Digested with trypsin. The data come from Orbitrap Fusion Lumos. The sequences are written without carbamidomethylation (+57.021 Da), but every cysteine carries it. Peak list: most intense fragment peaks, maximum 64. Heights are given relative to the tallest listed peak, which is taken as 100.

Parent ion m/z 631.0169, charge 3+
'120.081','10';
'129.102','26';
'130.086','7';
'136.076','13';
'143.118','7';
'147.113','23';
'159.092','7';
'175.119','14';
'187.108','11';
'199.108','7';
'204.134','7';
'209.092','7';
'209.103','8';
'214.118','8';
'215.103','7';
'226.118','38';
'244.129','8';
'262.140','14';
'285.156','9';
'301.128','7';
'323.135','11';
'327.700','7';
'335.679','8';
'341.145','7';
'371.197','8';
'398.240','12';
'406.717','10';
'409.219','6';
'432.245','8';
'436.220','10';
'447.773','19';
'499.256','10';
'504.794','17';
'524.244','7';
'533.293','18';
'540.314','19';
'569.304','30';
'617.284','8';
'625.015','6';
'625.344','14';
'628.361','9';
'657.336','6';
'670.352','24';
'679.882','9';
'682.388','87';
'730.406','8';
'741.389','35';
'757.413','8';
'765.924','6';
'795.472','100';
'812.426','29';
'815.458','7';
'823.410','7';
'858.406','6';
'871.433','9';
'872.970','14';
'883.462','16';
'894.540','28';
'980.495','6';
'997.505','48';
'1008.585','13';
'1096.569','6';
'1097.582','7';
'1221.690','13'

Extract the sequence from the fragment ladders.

The precursor is at m/z 631.0169, its charge is 3+, and its neutral mass is 1890.029 Da.

Starting from water plus a proton (19.018), the y series reads from the C-terminus:
y1 147.113: +128.095 = K
y2 262.140: +115.027 = D
y4 432.245: +170.105 = a gap that could be A + V, or G + L/I
y5 533.293: +101.048 = T
y6 670.352: +137.059 = H
y7 741.389: +71.037 = A
y8 812.426: +71.037 = A
y9 883.462: +71.036 = A
y10 997.505: +114.043 = N
y11 1096.569: +99.064 = V
Last y ion to MH+: 794.47 = residues not identified by this step

b ladder, read from the N-terminal end, beginning with a proton (1.007):
b ion 569.304: +568.297 = residues not identified by this step
b ion 682.388: +113.084 = L/I
b ion 795.472: +113.084 = L/I
b ion 894.540: +99.068 = V
b ion 1008.585: +114.045 = N
b ion 1221.690: +213.105 = a gap that could be G + R, or N + V

Together the steps give <gap 568.297>LLVNAAAHT<gap 170.105>DK, with each open stretch written as its mass. L stands for leucine or isoleucine, which have the same mass.

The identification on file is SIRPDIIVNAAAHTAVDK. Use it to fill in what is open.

The gap of 568.297 is SIRPD, calculated 568.297.
The gap of 170.105 is AV, calculated 170.106.
Whole peptide: calculated 1890.032 Da, measured 1890.029.

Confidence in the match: 99%
Annotated peaks: {"y1-H2O": 129.10, "y1-NH3": 130.09, "y1": 147.11, "internal-VD-CO": 187.11, "internal-AH": 209.10, "internal-VN": 214.12, "internal-VD": 215.10, "y2-H2O": 244.13, "y2": 262.14, "b5^2": 285.16, "y6^2": 335.68, "y7^2": 371.20, "b7^2": 398.24, "y8^2": 406.72, "internal-HTAV": 409.22, "y4": 432.25, "b8^2": 447.77, "y10^2": 499.26, "b9^2": 504.79, "y5": 533.29, "b10^2": 540.31, "b5": 569.30, "precursor-H2O^3": 625.02, "precursor-NH3^3": 625.34, "y6": 670.35, "b13^2": 679.88, "b6": 682.39, "b14^2": 730.41, "y7": 741.39, "b15-NH3^2": 757.41, "b15^2": 765.92, "b7": 795.47, "y8": 812.43, "b16^2": 815.46, "b17^2": 872.97, "y9": 883.46, "b8": 894.54, "y10": 997.51, "b9": 1008.59, "y11": 1096.57, "b12": 1221.69}